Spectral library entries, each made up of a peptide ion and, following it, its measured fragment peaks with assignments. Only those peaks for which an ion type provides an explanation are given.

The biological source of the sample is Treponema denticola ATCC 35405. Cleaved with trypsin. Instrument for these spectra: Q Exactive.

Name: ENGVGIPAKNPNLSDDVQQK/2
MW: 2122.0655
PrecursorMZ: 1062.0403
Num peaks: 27
129.102 89 y1-H2O
226.082 28 b2-H2O
257.160 30 y2-H2O
258.145 47 y2-NH3
271.140 21 internal NGV
275.171 29 y2
283.104 38 b3-H2O
297.192 81 internal PAK
301.114 51 b3
382.172 51 b4-H2O
385.219 38 y3-H2O
386.202 45 y3-NH3
403.230 20 y3
411.236 56 internal PAKN
439.190 49 b5-H2O
440.177 57 b5-NH3
457.203 22 b5
502.299 38 y4
617.325 32 y5
642.272 20 internal PNLSDD
777.399 25 y14++
777.900 27 y14++ iso1
819.383 37 y7
1143.564 98 y10
1257.607 35 y11
1536.769 26 y14-NH3
1553.792 100 y14
Confidence: 99%

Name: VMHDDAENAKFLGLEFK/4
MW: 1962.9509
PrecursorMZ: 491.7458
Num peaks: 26
120.081 89 immonium F
129.102 100 y1-H2O
130.086 31 y1-NH3
143.118 14 internal LG-CO
147.113 41 y1
171.113 20 internal LG
200.139 69 internal AK
231.114 7 b2
233.165 12 internal FL-CO
241.112 6 internal MH-CO
253.094 15 internal HD
261.160 7 internal FL
269.106 19 internal MH
294.182 37 y2
300.155 10 internal GLE
368.120 16 internal HDD
368.175 9 b3
405.214 21 y3-H2O
423.224 11 y3
499.159 11 internal MHDD
593.332 23 y5
598.227 11 b5
669.267 11 b6
706.415 13 y6
853.478 11 y7
983.387 8 b9
Confidence: 99%

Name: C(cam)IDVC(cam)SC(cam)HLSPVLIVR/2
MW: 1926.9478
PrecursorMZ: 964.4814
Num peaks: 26
133.043 29 a1
158.092 15 y1-NH3
175.119 78 y1
201.123 13 internal LS
246.127 98 a2
251.149 8 internal HL
274.122 36 b2
274.187 16 y2
387.273 9 y3
389.148 100 b3
460.220 19 a4
488.215 14 b4
500.354 14 y4
696.477 45 y6
720.876 18 y12++
770.408 15 y13++
783.508 89 y7
896.590 62 y8
1032.372 8 b8
1033.657 39 y9
1145.445 7 b9
1193.692 27 y10
1280.722 50 y11
1440.746 67 y12
1539.821 8 y13
1654.834 34 y14
Confidence: 99%